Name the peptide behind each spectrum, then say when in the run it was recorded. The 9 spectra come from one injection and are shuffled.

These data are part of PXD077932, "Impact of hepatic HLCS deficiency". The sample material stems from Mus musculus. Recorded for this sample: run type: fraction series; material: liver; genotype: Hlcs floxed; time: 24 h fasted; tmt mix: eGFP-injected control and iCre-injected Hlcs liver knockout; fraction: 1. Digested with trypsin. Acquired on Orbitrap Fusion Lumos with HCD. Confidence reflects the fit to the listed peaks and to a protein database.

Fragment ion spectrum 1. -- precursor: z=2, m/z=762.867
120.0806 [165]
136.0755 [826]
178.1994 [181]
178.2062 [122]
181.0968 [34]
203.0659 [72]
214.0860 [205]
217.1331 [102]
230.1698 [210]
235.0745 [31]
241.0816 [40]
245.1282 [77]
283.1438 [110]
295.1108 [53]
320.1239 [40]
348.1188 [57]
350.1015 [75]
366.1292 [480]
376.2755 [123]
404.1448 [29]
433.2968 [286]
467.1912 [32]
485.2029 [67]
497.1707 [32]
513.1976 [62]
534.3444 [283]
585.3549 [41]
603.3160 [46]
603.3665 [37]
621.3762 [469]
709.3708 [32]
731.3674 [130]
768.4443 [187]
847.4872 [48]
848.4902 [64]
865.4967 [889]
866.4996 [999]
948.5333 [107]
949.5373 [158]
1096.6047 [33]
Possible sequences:
1) SDYFM[Oxidation]PFSTGK[TMT6plex]: 99%
Peak assignments:
120.0806 [165] = imm F
136.0755 [826] = imm Y
178.1994 [181] = ?
178.2062 [122] = ?
181.0968 [34] = ?
203.0659 [72] = b2
214.0860 [205] = ?
217.1331 [102] = int PF-CO
230.1698 [210] = tag ion
235.0745 [31] = ?
241.0816 [40] = ?
245.1282 [77] = int PF
283.1438 [110] = ?
295.1108 [53] = int FM[Oxidation]
320.1239 [40] = ?
348.1188 [57] = b3-H2O
350.1015 [75] = ?
366.1292 [480] = b3
376.2755 [123] = y1
404.1448 [29] = ?
433.2968 [286] = y2
467.1912 [32] = ?
485.2029 [67] = a4
497.1707 [32] = ?
513.1976 [62] = b4
534.3444 [283] = y3
585.3549 [41] = ?
603.3160 [46] = ?
603.3665 [37] = y4-H2O
621.3762 [469] = y4
709.3708 [32] = ?
731.3674 [130] = ?
768.4443 [187] = y5
847.4872 [48] = y6-H2O
848.4902 [64] = ?
865.4967 [889] = y6
866.4996 [999] = ?
948.5333 [107] = y7-CH4SO
949.5373 [158] = ?
1096.6047 [33] = ?
RT: 42.6 min

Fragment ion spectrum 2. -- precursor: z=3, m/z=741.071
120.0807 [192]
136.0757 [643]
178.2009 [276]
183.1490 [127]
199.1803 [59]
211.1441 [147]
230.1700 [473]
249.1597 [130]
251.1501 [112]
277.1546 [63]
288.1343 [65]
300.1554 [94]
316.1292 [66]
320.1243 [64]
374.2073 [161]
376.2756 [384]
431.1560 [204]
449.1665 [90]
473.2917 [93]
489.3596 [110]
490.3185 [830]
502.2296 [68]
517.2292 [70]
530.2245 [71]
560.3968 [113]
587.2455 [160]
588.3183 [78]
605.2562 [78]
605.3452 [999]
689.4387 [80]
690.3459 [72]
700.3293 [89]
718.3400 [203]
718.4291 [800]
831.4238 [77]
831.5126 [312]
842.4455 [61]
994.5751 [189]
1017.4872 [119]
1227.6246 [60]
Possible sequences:
1) EGFDVGIIADPLYILDNK[TMT6plex]: 99%
Peak assignments:
120.0807 [192] = imm F
136.0757 [643] = imm Y
178.2009 [276] = ?
183.1490 [127] = int PL-CO
199.1803 [59] = ?
211.1441 [147] = int PL
230.1700 [473] = tag ion
249.1597 [130] = int LY-CO
251.1501 [112] = ?
277.1546 [63] = int LY
288.1343 [65] = ?
300.1554 [94] = int IAD
316.1292 [66] = b3-H2O
320.1243 [64] = int GFD
374.2073 [161] = int PLY
376.2756 [384] = y1
431.1560 [204] = b4-H2O
449.1665 [90] = b4
473.2917 [93] = y2-NH3
489.3596 [110] = ?
490.3185 [830] = y2
502.2296 [68] = ?
517.2292 [70] = ?
530.2245 [71] = b5-H2O
560.3968 [113] = ?
587.2455 [160] = b6-H2O
588.3183 [78] = y3-NH3
605.2562 [78] = b6
605.3452 [999] = y3
689.4387 [80] = ?
690.3459 [72] = a7
700.3293 [89] = b7-H2O
718.3400 [203] = b7
718.4291 [800] = y4
831.4238 [77] = b8
831.5126 [312] = y5
842.4455 [61] = ?
994.5751 [189] = y6
1017.4872 [119] = b10
1227.6246 [60] = b12
RT: 71.4 min

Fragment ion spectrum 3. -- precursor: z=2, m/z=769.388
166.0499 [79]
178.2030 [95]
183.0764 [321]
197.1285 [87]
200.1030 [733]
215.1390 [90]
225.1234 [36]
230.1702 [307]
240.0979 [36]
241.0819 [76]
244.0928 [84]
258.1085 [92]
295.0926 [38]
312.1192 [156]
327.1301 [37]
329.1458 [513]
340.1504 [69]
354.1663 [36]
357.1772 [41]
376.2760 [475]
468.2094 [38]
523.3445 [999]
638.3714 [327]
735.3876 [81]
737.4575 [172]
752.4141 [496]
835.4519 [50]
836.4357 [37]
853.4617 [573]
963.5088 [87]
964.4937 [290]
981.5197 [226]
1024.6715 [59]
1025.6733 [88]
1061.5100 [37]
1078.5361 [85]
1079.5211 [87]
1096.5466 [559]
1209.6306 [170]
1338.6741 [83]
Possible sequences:
1) AQEIDQTNDFK[TMT6plex]: 99%
Peak assignments:
166.0499 [79] = ?
178.2030 [95] = ?
183.0764 [321] = b2-NH3
197.1285 [87] = ?
200.1030 [733] = b2
215.1390 [90] = ?
225.1234 [36] = ?
230.1702 [307] = tag ion
240.0979 [36] = int QE-H2O
241.0819 [76] = ?
244.0928 [84] = int DQ
258.1085 [92] = int QE
295.0926 [38] = ?
312.1192 [156] = b3-NH3
327.1301 [37] = ?
329.1458 [513] = b3
340.1504 [69] = ?
354.1663 [36] = ?
357.1772 [41] = int IDQ
376.2760 [475] = y1
468.2094 [38] = ?
523.3445 [999] = y2
638.3714 [327] = y3
735.3876 [81] = y4-NH3
737.4575 [172] = ?
752.4141 [496] = y4
835.4519 [50] = y5-H2O
836.4357 [37] = y5-NH3
853.4617 [573] = y5
963.5088 [87] = y6-H2O
964.4937 [290] = y6-NH3
981.5197 [226] = y6
1024.6715 [59] = ?
1025.6733 [88] = ?
1061.5100 [37] = ?
1078.5361 [85] = y7-H2O
1079.5211 [87] = y7-NH3
1096.5466 [559] = y7
1209.6306 [170] = y8
1338.6741 [83] = y9
RT: 16.4 min

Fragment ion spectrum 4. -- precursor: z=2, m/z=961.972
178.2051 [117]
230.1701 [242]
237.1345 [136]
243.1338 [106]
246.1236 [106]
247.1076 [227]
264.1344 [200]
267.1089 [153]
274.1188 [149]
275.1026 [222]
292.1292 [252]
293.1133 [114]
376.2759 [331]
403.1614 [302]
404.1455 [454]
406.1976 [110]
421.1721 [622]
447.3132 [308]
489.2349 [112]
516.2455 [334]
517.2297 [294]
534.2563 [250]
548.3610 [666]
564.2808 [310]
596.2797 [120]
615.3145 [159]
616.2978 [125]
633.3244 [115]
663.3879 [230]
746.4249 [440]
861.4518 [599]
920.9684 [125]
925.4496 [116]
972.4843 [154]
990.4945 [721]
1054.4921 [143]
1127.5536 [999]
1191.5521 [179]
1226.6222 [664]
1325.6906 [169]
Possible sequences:
1) QYELVVHEDM[Oxidation]DTAK[TMT6plex]: 99%
Peak assignments:
178.2051 [117] = ?
230.1701 [242] = tag ion
237.1345 [136] = int VH
243.1338 [106] = int EL
246.1236 [106] = ?
247.1076 [227] = ?
264.1344 [200] = a2
267.1089 [153] = int HE
274.1188 [149] = b2-H2O
275.1026 [222] = b2-NH3
292.1292 [252] = b2
293.1133 [114] = int YE
376.2759 [331] = y1
403.1614 [302] = b3-H2O
404.1455 [454] = b3-NH3
406.1976 [110] = int YEL
421.1721 [622] = b3
447.3132 [308] = y2
489.2349 [112] = ?
516.2455 [334] = b4-H2O
517.2297 [294] = b4-NH3
534.2563 [250] = b4
548.3610 [666] = y3
564.2808 [310] = y8-CH4SO²⁺
596.2797 [120] = y8²⁺
615.3145 [159] = b5-H2O
616.2978 [125] = b5-NH3
633.3244 [115] = b5
663.3879 [230] = y4
746.4249 [440] = y5-CH4SO
861.4518 [599] = y6-CH4SO
920.9684 [125] = ?
925.4496 [116] = y6
972.4843 [154] = ?
990.4945 [721] = y7-CH4SO
1054.4921 [143] = y7
1127.5536 [999] = y8-CH4SO
1191.5521 [179] = y8
1226.6222 [664] = y9-CH4SO
1325.6906 [169] = y10-CH4SO
RT: 17.4 min

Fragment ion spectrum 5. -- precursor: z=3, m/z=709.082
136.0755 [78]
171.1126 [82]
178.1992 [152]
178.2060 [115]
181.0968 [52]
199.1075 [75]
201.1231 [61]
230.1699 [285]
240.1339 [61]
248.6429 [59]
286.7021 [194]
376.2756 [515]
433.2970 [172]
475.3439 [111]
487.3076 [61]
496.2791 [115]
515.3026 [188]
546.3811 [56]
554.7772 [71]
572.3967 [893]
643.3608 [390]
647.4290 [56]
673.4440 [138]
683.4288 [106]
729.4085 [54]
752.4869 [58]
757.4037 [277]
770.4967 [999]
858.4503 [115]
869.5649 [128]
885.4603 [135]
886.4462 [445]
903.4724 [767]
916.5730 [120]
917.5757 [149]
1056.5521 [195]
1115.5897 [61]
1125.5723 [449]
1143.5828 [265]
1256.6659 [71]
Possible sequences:
1) [TMT6plex]-DGLQNEK[Acetyl]SIVPTPVK[TMT6plex]: 90%
Peak assignments:
136.0755 [78] = ?
171.1126 [82] = int GL
178.1992 [152] = ?
178.2060 [115] = ?
181.0968 [52] = int PT-H2O
199.1075 [75] = int PT
201.1231 [61] = int SI
230.1699 [285] = tag ion
240.1339 [61] = ?
248.6429 [59] = ?
286.7021 [194] = y3²⁺
376.2756 [515] = y1
433.2970 [172] = ?
475.3439 [111] = y2
487.3076 [61] = a3
496.2791 [115] = ?
515.3026 [188] = b3
546.3811 [56] = ?
554.7772 [71] = ?
572.3967 [893] = y3
643.3608 [390] = b4
647.4290 [56] = ?
673.4440 [138] = y4
683.4288 [106] = ?
729.4085 [54] = a5
752.4869 [58] = y5-H2O
757.4037 [277] = b5
770.4967 [999] = y5
858.4503 [115] = a6
869.5649 [128] = y6
885.4603 [135] = ?
886.4462 [445] = b6
903.4724 [767] = ?
916.5730 [120] = ?
917.5757 [149] = ?
1056.5521 [195] = b7
1115.5897 [61] = a8
1125.5723 [449] = b8-H2O
1143.5828 [265] = b8
1256.6659 [71] = b9
RT: 41.6 min

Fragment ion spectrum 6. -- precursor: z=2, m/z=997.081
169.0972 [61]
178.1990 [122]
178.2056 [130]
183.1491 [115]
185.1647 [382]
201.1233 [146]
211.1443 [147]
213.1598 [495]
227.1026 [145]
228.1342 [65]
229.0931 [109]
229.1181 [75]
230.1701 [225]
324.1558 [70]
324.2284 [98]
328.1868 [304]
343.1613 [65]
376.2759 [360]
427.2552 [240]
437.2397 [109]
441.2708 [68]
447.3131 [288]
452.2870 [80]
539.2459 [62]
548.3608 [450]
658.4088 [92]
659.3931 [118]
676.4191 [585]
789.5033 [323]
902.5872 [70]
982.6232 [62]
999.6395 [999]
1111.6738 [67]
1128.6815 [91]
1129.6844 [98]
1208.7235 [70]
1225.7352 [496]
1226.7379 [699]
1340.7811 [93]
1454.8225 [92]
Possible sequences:
1) VLVDINNPEPLIQTAK[TMT6plex]: 99%
Peak assignments:
169.0972 [61] = ?
178.1990 [122] = ?
178.2056 [130] = ?
183.1491 [115] = int PL-CO
185.1647 [382] = a2
201.1233 [146] = int DI-CO
211.1443 [147] = int PL
213.1598 [495] = b2
227.1026 [145] = int PE
228.1342 [65] = int IN
229.0931 [109] = int NN
229.1181 [75] = int DI
230.1701 [225] = tag ion
324.1558 [70] = int PEP
324.2284 [98] = int PLI
328.1868 [304] = int LVD
343.1613 [65] = int DIN
376.2759 [360] = y1
427.2552 [240] = b4
437.2397 [109] = int PEPL
441.2708 [68] = int LVDI
447.3131 [288] = y2
452.2870 [80] = int PLIQ
539.2459 [62] = ?
548.3608 [450] = y3
658.4088 [92] = y4-H2O
659.3931 [118] = y4-NH3
676.4191 [585] = y4
789.5033 [323] = y5
902.5872 [70] = y6
982.6232 [62] = ?
999.6395 [999] = y7
1111.6738 [67] = ?
1128.6815 [91] = y8
1129.6844 [98] = y8+i
1208.7235 [70] = ?
1225.7352 [496] = y9
1226.7379 [699] = y9+i
1340.7811 [93] = ?
1454.8225 [92] = ?
RT: 49.5 min

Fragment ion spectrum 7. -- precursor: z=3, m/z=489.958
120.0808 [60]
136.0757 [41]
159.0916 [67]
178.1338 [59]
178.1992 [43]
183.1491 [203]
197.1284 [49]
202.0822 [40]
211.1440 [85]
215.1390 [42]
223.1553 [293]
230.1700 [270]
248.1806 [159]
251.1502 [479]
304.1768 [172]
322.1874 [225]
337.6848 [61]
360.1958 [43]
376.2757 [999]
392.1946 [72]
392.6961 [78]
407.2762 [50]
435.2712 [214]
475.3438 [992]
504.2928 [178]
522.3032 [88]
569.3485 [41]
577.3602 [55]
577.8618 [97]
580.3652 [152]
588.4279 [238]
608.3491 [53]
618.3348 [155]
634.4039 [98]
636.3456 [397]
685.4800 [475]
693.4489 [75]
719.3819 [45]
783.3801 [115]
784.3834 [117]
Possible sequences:
1) HLAISNM[Oxidation]PLVK[TMT6plex]: 99%
Peak assignments:
120.0808 [60] = ?
136.0757 [41] = ?
159.0916 [67] = ?
178.1338 [59] = ?
178.1992 [43] = ?
183.1491 [203] = int PL-CO
197.1284 [49] = ?
202.0822 [40] = int SN
211.1440 [85] = int PL
215.1390 [42] = ?
223.1553 [293] = a2
230.1700 [270] = tag ion
248.1806 [159] = ?
251.1502 [479] = b2
304.1768 [172] = b3-H2O
322.1874 [225] = b3
337.6848 [61] = ?
360.1958 [43] = ?
376.2757 [999] = y1
392.1946 [72] = b7²⁺
392.6961 [78] = ?
407.2762 [50] = a4
435.2712 [214] = b4
475.3438 [992] = y2
504.2928 [178] = b5-H2O
522.3032 [88] = b5
569.3485 [41] = ?
577.3602 [55] = ?
577.8618 [97] = ?
580.3652 [152] = ?
588.4279 [238] = y3
608.3491 [53] = a6
618.3348 [155] = b6-H2O
634.4039 [98] = ?
636.3456 [397] = b6
685.4800 [475] = y4
693.4489 [75] = ?
719.3819 [45] = b7-CH4SO
783.3801 [115] = b7
784.3834 [117] = ?
RT: 17.4 min

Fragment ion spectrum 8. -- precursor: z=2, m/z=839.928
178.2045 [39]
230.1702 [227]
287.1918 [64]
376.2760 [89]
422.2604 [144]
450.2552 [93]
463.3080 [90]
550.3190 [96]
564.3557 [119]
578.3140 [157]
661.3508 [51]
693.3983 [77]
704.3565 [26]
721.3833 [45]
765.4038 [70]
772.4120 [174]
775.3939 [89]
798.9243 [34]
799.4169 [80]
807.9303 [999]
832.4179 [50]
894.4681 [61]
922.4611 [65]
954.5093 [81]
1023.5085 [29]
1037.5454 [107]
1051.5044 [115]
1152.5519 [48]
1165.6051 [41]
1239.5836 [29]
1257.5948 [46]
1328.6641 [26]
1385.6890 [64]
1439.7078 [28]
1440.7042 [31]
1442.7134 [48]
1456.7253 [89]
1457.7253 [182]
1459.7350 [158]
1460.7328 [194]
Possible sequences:
1) [TMT6plex]-GYQM[Oxidation]NFETSK[TMT6plex]: 99%
Peak assignments:
178.2045 [39] = ?
230.1702 [227] = tag ion
287.1918 [64] = b1
376.2760 [89] = y1
422.2604 [144] = a2
450.2552 [93] = b2
463.3080 [90] = y2
550.3190 [96] = a3
564.3557 [119] = y3
578.3140 [157] = b3
661.3508 [51] = b4-CH4SO
693.3983 [77] = y4
704.3565 [26] = ?
721.3833 [45] = ?
765.4038 [70] = ?
772.4120 [174] = ?
775.3939 [89] = b5-CH4SO
798.9243 [34] = ?
799.4169 [80] = ?
807.9303 [999] = precursor-CH4SO²⁺
832.4179 [50] = ?
894.4681 [61] = ?
922.4611 [65] = b6-CH4SO
954.5093 [81] = y6
1023.5085 [29] = ?
1037.5454 [107] = y7-CH4SO
1051.5044 [115] = b7-CH4SO
1152.5519 [48] = b8-CH4SO
1165.6051 [41] = y8-CH4SO
1239.5836 [29] = b9-CH4SO
1257.5948 [46] = ?
1328.6641 [26] = y9-CH4SO
1385.6890 [64] = ?
1439.7078 [28] = ?
1440.7042 [31] = ?
1442.7134 [48] = ?
1456.7253 [89] = ?
1457.7253 [182] = ?
1459.7350 [158] = ?
1460.7328 [194] = ?
RT: 18.5 min

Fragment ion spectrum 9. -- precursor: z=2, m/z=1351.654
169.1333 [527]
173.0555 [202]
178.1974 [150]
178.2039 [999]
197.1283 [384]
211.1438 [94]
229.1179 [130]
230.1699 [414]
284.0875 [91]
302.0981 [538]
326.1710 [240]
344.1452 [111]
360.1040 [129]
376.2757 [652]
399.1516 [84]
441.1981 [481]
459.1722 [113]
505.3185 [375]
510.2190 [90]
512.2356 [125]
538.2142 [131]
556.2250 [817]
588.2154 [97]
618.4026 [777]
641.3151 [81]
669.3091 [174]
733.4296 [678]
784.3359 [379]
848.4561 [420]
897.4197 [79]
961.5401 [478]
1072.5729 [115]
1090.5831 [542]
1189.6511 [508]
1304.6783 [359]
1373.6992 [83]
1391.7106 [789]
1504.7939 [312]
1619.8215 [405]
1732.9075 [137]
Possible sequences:
1) DGELPVEDDIDLSDVELDDLEK[TMT6plex]: 99%
Peak assignments:
169.1333 [527] = int PV-CO
173.0555 [202] = b2
178.1974 [150] = ?
178.2039 [999] = ?
197.1283 [384] = int PV
211.1438 [94] = int LP
229.1179 [130] = int VE
230.1699 [414] = tag ion
284.0875 [91] = b3-H2O
302.0981 [538] = b3
326.1710 [240] = int PVE
344.1452 [111] = int VED
360.1040 [129] = int EDD
376.2757 [652] = y1
399.1516 [84] = ?
441.1981 [481] = int PVED
459.1722 [113] = int VEDD
505.3185 [375] = y2
510.2190 [90] = ?
512.2356 [125] = b5
538.2142 [131] = ?
556.2250 [817] = int PVEDD
588.2154 [97] = ?
618.4026 [777] = y3
641.3151 [81] = ?
669.3091 [174] = int PVEDDI
733.4296 [678] = y4
784.3359 [379] = ?
848.4561 [420] = y5
897.4197 [79] = ?
961.5401 [478] = y6
1072.5729 [115] = y7-H2O
1090.5831 [542] = y7
1189.6511 [508] = y8
1304.6783 [359] = y9
1373.6992 [83] = y10-H2O
1391.7106 [789] = y10
1504.7939 [312] = y11
1619.8215 [405] = y12
1732.9075 [137] = y13
RT: 61.4 min